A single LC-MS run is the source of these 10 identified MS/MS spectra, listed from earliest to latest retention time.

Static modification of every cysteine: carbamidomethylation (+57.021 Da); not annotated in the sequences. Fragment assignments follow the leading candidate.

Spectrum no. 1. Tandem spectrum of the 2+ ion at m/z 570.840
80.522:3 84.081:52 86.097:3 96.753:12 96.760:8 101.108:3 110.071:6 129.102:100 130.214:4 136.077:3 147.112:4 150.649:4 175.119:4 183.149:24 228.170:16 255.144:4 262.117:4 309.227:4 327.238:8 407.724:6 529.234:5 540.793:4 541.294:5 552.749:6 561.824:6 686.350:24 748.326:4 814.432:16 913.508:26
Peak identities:
175.12: y1
686.35: y6
814.43: y7
407.72: y7^2
913.51: y8
228.17: b2
327.24: b3
255.14: y2-NH3
309.23: b3-H2O
101.11: a1
84.08: imm(K-NH3)
Match: KVVKDTPTPR (90%)
Share of listed intensity explained: 44% | Residues whose order the peaks leave open: K1-V2, D5-P9

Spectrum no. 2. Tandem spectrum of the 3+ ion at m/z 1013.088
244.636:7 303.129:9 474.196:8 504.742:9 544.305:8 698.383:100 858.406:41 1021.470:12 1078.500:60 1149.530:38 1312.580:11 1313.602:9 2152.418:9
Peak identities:
544.31: y5
698.38: y7
858.41: y8
1021.47: y9
1078.50: y10
1149.53: y11
1312.58: y12
303.13: b3
474.20: b5
Match: SNTGNCM[Oxidation]LTSHCSGTTYAGYCPGPSNVK (90%)
Share of listed intensity explained: 89% | Residues whose order the peaks leave open: S1-T3, G4-N5, C6-T16, P22-G23, P24-K28

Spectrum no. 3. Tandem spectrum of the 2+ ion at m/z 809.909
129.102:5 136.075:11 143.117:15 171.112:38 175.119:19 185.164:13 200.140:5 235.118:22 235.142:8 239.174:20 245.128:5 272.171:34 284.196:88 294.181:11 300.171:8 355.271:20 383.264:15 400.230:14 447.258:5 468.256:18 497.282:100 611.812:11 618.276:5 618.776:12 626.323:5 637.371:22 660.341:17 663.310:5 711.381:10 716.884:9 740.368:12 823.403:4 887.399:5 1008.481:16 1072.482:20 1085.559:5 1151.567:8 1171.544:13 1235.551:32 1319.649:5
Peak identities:
468.26: y4
1085.56: y9
611.81: y10^2
1319.65: y11
660.34: y11^2
716.88: y12^2
663.31: b6
1151.57: b10
129.10: y1-H2O
711.38: y6-NH3
Match: ADLPHEVEFLPHSK (90%)
Share of listed intensity explained: 13% | Residues whose order the peaks leave open: A1-D2, V7-L10, P11-K14

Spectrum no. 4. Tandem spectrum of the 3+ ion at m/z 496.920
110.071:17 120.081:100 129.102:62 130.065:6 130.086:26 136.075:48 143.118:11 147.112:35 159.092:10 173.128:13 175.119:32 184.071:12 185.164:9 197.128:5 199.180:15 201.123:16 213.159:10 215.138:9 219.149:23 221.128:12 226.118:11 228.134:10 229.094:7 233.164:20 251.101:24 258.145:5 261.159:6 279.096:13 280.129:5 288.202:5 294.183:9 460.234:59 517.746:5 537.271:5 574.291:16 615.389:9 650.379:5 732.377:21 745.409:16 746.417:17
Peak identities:
147.11: y1
460.23: y7^2
517.75: y8^2
574.29: y9^2
229.09: b2
129.10: y1-H2O
130.09: y1-NH3
258.15: y2-H2O
120.08: imm(F)
Match: NNLLDPFRENEK (90%)
Share of listed intensity explained: 42% | Residues whose order the peaks leave open: P6-E11

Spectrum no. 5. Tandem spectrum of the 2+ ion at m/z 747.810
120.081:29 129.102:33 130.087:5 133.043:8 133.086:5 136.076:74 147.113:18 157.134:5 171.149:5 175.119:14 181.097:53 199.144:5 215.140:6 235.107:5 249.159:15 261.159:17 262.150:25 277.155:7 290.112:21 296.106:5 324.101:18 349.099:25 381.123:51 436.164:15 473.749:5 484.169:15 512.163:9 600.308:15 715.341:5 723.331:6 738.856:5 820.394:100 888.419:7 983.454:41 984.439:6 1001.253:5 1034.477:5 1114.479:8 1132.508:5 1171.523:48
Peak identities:
175.12: y1
262.15: y2
820.39: y7
983.45: y8
1171.52: y10
324.10: b2
381.12: b3
512.16: b4
296.11: a2
484.17: a4
349.10: int CGM
120.08: imm(F)
133.04: imm(C(cam))
136.08: imm(Y)
Match: YCGMYPAFQDSR (99%)
Share of listed intensity explained: 62% | Residues whose order the peaks leave open: Y1-C2, P6-D10

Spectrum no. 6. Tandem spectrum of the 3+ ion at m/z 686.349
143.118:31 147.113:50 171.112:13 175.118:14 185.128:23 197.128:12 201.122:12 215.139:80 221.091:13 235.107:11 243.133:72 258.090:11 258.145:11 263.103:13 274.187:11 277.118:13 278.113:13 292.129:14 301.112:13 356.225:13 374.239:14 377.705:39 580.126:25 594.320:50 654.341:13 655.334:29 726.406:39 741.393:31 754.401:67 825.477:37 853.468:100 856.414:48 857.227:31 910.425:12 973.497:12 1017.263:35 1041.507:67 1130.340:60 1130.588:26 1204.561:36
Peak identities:
147.11: y1
374.24: y3
594.32: y5
741.39: y6
856.41: y7
1041.51: y10
1204.56: y11
171.11: b2
655.33: b6
754.40: b7
377.71: b7^2
853.47: b8
1130.59: b11
910.43: y8-NH3
143.12: a2
726.41: a7
825.48: a8
221.09: int YG
235.11: int DF-CO
258.09: int PC
263.10: int DF
278.11: int YGG
292.13: int YQ
301.11: int GGAD
Match: AVARPCVVYGGADFGYQVK (99%)
Share of listed intensity explained: 64% | Residues whose order the peaks leave open: A1-V2, A3-C6, G15-Y16, Q17-V18

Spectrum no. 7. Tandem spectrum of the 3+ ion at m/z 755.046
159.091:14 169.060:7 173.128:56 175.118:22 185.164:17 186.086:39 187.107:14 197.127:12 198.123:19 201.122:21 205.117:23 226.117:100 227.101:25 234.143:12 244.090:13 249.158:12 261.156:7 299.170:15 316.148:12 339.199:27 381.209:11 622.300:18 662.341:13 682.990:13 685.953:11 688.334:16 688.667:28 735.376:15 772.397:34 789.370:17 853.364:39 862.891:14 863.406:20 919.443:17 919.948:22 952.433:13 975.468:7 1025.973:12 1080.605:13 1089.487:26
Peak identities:
234.14: y2
381.21: y3
853.36: y8
952.43: y9
1089.49: y10
789.37: y14^2
862.89: y15^2
919.44: y16^2
688.33: y18^3
201.12: b2
173.13: a2
339.20: int PQI
688.67: y18^3 13C
919.95: y16^2 13C
Match: TVPQIFFNNIHVGGNDEFSK (90%)
Share of listed intensity explained: 38% | Residues whose order the peaks leave open: T1-V2, P3-Q4, F7-I10, G13-E17, S19-K20

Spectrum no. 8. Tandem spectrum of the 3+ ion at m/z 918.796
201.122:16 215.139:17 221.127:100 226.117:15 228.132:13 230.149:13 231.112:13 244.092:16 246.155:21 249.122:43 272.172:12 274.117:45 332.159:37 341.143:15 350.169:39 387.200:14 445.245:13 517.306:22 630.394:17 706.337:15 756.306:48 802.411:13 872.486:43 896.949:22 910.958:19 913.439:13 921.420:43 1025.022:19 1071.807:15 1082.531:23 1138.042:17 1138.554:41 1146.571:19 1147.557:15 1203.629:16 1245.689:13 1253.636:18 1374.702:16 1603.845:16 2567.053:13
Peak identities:
246.16: y2
517.31: y5
630.39: y6
872.49: y8
1374.70: y12
1603.85: y14
802.41: y14^2
1025.02: y19^2
1082.53: y20^2
1146.57: y21^2
1253.64: y23^2
249.12: b2
350.17: b3
706.34: b6
1138.04: y21-NH3^2
231.11: b2-H2O
332.16: b3-H2O
445.25: b4-H2O
221.13: a2
215.14: int TI
228.13: int NL
230.15: int TK
244.09: int QD
Match: TFTIQDTGVGMTKEEMIQNLGTIAR (90%)
Share of listed intensity explained: 60% | Residues whose order the peaks leave open: T1-F2, T7-M11, T12-K13, E14-I17, Q18-N19, G21-I23, A24-R25

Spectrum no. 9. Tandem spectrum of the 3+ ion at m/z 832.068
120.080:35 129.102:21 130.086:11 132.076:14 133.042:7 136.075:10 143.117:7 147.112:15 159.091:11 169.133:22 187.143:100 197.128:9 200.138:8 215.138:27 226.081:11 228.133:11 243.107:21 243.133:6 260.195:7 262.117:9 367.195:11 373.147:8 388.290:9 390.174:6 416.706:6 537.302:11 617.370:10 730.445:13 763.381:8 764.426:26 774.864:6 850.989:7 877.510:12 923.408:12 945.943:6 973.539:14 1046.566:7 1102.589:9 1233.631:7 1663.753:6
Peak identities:
147.11: y1
260.20: y2
388.29: y3
730.45: y6
973.54: y8
1102.59: y9
1233.63: y10
774.86: y13^2
1663.75: y14
945.94: y16^2
215.14: b2
129.10: y1-H2O
130.09: y1-NH3
197.13: b2-H2O
187.14: a2
200.14: int LN-CO
228.13: int LN
243.11: int NQ
262.12: int FN
373.15: int EGW
390.17: int NQF
120.08: imm(F)
159.09: imm(W)
Match: TLNQFNLDADEMEGWLNDKLK (99%)
Share of listed intensity explained: 66% | Residues whose order the peaks leave open: T1-L2, N3-F5, N6-L7, A9-E11, G14-W15, L16-D18
Apparently also in the isolation window: LGQHAAANCPVIFEDVRVPASNVIGGIGLGYK/4 at m/z 831.44, with y3 367.20, y5 537.30, b8 763.38, y8 764.43, y9 877.51, b9 923.41

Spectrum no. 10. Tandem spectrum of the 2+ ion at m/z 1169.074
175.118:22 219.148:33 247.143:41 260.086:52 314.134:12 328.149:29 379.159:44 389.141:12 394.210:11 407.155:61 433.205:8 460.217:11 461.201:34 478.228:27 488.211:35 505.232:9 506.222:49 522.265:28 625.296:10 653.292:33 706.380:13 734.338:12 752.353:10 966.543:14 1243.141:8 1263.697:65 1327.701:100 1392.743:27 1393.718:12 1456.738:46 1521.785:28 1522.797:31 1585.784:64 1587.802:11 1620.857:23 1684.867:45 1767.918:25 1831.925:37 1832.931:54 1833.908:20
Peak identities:
175.12: y1
522.27: y4
706.38: y6
966.54: y8
1327.70: y11
1456.74: y12
1585.78: y13
1684.87: y14
1831.93: y15
260.09: b3
407.16: b4
506.22: b5
653.29: b6
752.35: b7
505.23: y4-NH3
1263.70: y11-CH4SO
1392.74: y12-CH4SO
1521.79: y13-CH4SO
1620.86: y14-CH4SO
1767.92: y15-CH4SO
389.14: b4-H2O
488.21: b5-H2O
734.34: b7-H2O
379.16: a4
478.23: a5
625.30: a6
219.15: int FV-CO
247.14: int FV
328.15: int EPT
394.21: int FVF
1522.80: y13-CH4SO 13C
1832.93: y15 13C
Match: SGDFVFVEEPTYFLALSM[Oxidation]LR (99%)
Share of listed intensity explained: 90% | Residues whose order the peaks leave open: S1-D3, P10-Y12, F13-L14, A15-L16, S17-L19

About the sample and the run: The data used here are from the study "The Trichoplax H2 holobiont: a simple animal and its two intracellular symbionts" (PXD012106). Organism of origin: Trichoplax sp. H2. The sample: material: whole animals. The digest was prepared with trypsin. Acquired on Q Exactive with HCD.